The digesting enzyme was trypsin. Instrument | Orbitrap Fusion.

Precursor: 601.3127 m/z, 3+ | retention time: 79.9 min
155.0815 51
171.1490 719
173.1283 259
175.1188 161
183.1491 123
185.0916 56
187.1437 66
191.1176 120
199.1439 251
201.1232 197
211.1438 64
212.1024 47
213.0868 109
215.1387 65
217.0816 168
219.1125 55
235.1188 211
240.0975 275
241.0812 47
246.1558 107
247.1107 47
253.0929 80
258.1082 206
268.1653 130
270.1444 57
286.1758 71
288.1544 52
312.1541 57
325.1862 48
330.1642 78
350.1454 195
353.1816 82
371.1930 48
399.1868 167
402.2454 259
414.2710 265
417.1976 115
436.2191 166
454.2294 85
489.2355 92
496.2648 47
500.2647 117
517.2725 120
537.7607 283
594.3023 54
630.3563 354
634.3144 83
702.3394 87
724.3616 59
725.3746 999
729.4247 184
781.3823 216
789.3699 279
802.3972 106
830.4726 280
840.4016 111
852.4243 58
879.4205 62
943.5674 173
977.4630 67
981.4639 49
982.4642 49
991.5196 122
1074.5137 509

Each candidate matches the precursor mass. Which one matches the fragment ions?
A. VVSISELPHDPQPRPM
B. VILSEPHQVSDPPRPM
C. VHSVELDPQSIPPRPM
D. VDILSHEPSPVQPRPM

VVSISELPHDPQPRPM, candidate A. Counting the matched b and y ions gives 13 for A, 2 for B, 2 for C and 2 for D.

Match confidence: 0.99
Matched peaks: [(171.1490, "a2"), (199.1439, "b2"), (247.1107, "y2"), (268.1653, "b3-H2O"), (270.1444, "int SIS-H2O"), (286.1758, "b3"), (288.1544, "int SIS"), (312.1541, "int ISE-H2O"), (330.1642, "int ISE"), (350.1454, "int PHD"), (417.1976, "int SISE"), (489.2355, "y8^2"), (500.2647, "y4"), (537.7607, "y9^2"), (594.3023, "y10^2"), (702.3394, "y12^2"), (725.3746, "y6"), (802.3972, "y14^2"), (840.4016, "y7"), (977.4630, "y8"), (1074.5137, "y9")]